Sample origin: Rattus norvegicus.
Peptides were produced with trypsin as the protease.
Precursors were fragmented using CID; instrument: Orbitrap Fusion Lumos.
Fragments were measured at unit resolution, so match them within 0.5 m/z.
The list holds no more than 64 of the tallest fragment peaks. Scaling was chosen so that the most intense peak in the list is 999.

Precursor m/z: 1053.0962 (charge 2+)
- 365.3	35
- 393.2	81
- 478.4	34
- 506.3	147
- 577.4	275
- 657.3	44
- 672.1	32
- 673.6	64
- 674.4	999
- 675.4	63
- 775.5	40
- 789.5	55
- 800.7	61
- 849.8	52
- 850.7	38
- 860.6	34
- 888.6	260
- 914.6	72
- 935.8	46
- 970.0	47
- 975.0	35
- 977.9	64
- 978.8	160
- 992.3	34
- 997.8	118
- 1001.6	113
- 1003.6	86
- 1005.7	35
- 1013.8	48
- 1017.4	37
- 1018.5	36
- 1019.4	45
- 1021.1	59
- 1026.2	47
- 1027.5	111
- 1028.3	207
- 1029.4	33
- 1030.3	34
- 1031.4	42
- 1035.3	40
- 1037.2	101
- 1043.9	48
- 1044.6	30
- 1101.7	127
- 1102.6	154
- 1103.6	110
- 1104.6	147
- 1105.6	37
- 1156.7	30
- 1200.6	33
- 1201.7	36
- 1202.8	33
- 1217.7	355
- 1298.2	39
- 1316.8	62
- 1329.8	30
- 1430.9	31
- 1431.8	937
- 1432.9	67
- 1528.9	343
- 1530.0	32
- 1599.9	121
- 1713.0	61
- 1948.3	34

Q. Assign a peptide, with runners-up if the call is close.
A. (+229.16)-YIAPTILTDVDPNSK(+229.16)
Confidence: 0.99

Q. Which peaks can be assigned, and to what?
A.
  674.4 y4+
  1431.8 y11+
  1217.7 y9+
  1528.9 y12+
  577.4 y3+ or b3+
  888.6 y6+ or b6+
  1102.6 b8+
  506.3 b2+
  1104.6 y8+
  1599.9 y13+
  1001.6 b7+
  1103.6 b8+ isotope
  1003.6 y7+
  393.2 b1+
  1432.9 y11+ isotope
  675.4 y4+ isotope
  1316.8 b10+
  1713.0 y14+
  800.7 y13++
  789.5 y5+
  775.5 b5+
  1105.6 y8+ isotope
  365.3 a1+
  860.6 a6+
  478.4 a2+
  1530.0 y12+ isotope

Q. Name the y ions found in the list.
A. y4, y5, y7, y8, y9, y11, y12, y13 and y14.

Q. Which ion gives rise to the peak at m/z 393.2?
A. The peak at m/z 393.2 comes from b1+, that is, the first residue (Y), charge 1+.

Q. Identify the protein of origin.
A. Aldehyde dehydrogenase family 3 member A2 (Aldh3a2, P30839), residues 312 to 326.

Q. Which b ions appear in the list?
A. b1, b2, b5, b7, b8 and b10.